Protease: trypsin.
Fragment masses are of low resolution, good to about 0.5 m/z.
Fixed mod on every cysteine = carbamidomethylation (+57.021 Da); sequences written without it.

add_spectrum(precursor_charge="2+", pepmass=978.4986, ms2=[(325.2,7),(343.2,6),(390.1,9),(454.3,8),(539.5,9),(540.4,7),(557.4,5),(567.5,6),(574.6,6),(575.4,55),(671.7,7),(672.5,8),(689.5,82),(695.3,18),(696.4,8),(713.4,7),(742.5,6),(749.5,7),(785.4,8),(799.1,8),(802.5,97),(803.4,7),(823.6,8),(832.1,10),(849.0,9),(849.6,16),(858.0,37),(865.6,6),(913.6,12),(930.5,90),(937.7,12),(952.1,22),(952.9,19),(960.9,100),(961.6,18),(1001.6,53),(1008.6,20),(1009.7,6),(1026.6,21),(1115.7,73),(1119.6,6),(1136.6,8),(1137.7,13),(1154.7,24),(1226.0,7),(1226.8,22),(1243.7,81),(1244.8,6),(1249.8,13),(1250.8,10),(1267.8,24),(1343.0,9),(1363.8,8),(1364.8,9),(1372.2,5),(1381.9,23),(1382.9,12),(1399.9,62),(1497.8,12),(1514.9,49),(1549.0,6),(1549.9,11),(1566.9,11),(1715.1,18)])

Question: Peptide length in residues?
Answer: 18 residues in total.

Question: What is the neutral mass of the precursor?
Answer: That works out to 1954.983 Da: (m/z − 1.00728) × 2.

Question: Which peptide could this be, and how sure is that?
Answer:
1. LQTVDGVQNAQLNGQTNR | secure

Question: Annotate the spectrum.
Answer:
575.4,y5
689.5,y6
802.5,y7
930.5,y8
1001.6,y9
1115.7,y10
1243.7,y11
1399.9,y13
1514.9,y14
1715.1,y16
858.0,y16++
343.2,b3
713.4,b7
1026.6,b10
1154.7,b11
1267.8,b12
1381.9,b13
1566.9,b15
785.4,y7-NH3
1226.8,y11-NH3
1497.8,y14-NH3
325.2,b3-H2O
539.5,b5-H2O
695.3,b7-H2O
823.6,b8-H2O
937.7,b9-H2O
1008.6,b10-H2O
1136.6,b11-H2O
1137.7,b11-NH3
1249.8,b12-H2O
1363.8,b13-H2O
1364.8,b13-NH3
1549.0,b15-H2O
1549.9,b15-NH3
803.4,y7 isotope
1244.8,y11 isotope
1382.9,b13 isotope

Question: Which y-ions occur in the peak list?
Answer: y5, y6, y7, y8, y9, y10, y11, y13, y14 and y16.

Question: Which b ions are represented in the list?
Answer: b3, b7, b10, b11, b12, b13 and b15.